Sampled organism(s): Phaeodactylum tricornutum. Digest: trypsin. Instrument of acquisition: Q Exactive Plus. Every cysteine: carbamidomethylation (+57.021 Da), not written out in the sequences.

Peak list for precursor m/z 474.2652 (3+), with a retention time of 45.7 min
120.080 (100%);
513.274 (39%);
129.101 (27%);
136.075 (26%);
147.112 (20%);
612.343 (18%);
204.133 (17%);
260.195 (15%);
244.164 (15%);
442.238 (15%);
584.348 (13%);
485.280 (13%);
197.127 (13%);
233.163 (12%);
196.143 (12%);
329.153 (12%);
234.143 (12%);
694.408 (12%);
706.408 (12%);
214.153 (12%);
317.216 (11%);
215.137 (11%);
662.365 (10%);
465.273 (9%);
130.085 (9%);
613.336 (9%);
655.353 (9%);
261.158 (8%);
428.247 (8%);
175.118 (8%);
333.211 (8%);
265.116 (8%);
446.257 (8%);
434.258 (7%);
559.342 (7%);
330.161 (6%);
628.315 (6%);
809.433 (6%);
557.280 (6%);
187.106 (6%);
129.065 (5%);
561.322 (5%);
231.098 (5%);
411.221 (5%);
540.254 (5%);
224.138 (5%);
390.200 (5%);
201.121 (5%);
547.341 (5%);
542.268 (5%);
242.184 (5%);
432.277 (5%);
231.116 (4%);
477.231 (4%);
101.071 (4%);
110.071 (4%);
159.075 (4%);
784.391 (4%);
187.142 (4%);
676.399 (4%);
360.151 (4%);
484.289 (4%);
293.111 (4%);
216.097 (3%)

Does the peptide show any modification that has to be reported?
No, there is none to report.

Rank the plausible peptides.
RGDLAVFTEVVSK
Reliability: 99%
Competing matches: none

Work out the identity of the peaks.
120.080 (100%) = F immonium;
513.274 (39%) = b5;
129.101 (27%) = y1-H2O;
136.075 (26%) = unknown;
147.112 (20%) = y1;
612.343 (18%) = b6;
204.133 (17%) = unknown;
260.195 (15%) = unknown;
244.164 (15%) = unknown;
442.238 (15%) = b4;
584.348 (13%) = a6;
485.280 (13%) = a5;
197.127 (13%) = unknown;
233.163 (12%) = unknown;
196.143 (12%) = unknown;
329.153 (12%) = b3;
234.143 (12%) = y2;
694.408 (12%) = unknown;
706.408 (12%) = unknown;
214.153 (12%) = unknown;
317.216 (11%) = unknown;
215.137 (11%) = unknown;
662.365 (10%) = y6;
465.273 (9%) = unknown;
130.085 (9%) = y1-NH3;
613.336 (9%) = unknown;
655.353 (9%) = unknown;
261.158 (8%) = unknown;
428.247 (8%) = unknown;
175.118 (8%) = unknown;
333.211 (8%) = y3;
265.116 (8%) = unknown;
446.257 (8%) = unknown;
434.258 (7%) = unknown;
559.342 (7%) = unknown;
330.161 (6%) = internal TEV;
628.315 (6%) = unknown;
809.433 (6%) = y7;
557.280 (6%) = unknown;
187.106 (6%) = unknown;
129.065 (5%) = unknown;
561.322 (5%) = y5;
231.098 (5%) = unknown;
411.221 (5%) = unknown;
540.254 (5%) = unknown;
224.138 (5%) = unknown;
390.200 (5%) = unknown;
201.121 (5%) = unknown;
547.341 (5%) = unknown;
542.268 (5%) = unknown;
242.184 (5%) = unknown;
432.277 (5%) = y4;
231.116 (4%) = unknown;
477.231 (4%) = internal VFTE;
101.071 (4%) = unknown;
110.071 (4%) = unknown;
159.075 (4%) = unknown;
784.391 (4%) = unknown;
187.142 (4%) = unknown;
676.399 (4%) = unknown;
360.151 (4%) = unknown;
484.289 (4%) = unknown;
293.111 (4%) = unknown;
216.097 (3%) = unknown

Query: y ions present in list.
y1, y2, y3, y4, y5, y6 and y7.